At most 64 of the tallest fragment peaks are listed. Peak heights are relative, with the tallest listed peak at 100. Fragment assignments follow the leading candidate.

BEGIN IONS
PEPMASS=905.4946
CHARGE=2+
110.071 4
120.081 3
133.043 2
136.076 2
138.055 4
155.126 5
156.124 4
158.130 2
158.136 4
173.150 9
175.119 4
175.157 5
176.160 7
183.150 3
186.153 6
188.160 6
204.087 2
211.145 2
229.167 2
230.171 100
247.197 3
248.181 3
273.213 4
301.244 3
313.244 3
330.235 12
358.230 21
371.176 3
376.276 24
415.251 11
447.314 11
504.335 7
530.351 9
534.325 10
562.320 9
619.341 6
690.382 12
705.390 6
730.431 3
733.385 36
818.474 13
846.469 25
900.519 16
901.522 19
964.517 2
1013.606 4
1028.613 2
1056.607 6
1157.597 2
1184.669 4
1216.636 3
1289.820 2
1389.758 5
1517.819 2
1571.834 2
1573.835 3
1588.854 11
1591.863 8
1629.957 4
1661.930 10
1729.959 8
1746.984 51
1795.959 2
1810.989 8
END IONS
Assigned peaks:
m/z 120.081: imm(F)
m/z 133.043: imm(C(cam))
m/z 230.171: intact tag
m/z 330.235: a1
m/z 358.230: b1
m/z 371.176: int PIC[Carbamidomethyl]
m/z 376.276: y1
m/z 415.251: b2
m/z 447.314: y2
m/z 530.351: y3-CH4SO
m/z 534.325: a3
m/z 562.320: b3
m/z 619.341: b4
m/z 690.382: y4-CH4SO
m/z 705.390: a5
m/z 733.385: b5
m/z 818.474: a6
m/z 846.469: b6
m/z 900.519: y6-CH4SO
m/z 964.517: y6
m/z 1013.606: y7-CH4SO
m/z 1028.613: a8
m/z 1056.607: b8
m/z 1184.669: y9-CH4SO
m/z 1216.636: b9
Match: [TMT6plex]-QGFGNLPIC[Carbamidomethyl]M[Oxidation]AK[TMT6plex]
Assignment confidence: confident
Next best: none found
PTMs: a TMT 6/10/11-plex tag on the N-terminus, carbamidomethylation on C9, oxidation on M10 and a TMT 6/10/11-plex tag on K12
Calculated monoisotopic mass: 1808.9683 Da
Mass error: +3.5 ppm
Explained intensity: 60%
Residues whose order the peaks leave open: P7-I8

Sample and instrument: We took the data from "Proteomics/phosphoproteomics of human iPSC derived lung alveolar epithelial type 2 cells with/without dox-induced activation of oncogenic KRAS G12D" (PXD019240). Sample source (organism): Homo sapiens. The enzyme used for digestion was trypsin. The measurements were made on Q Exactive HF-X. These are deconvoluted peaks, so an ion of higher charge, the precursor included, can appear at its 1+ m/z.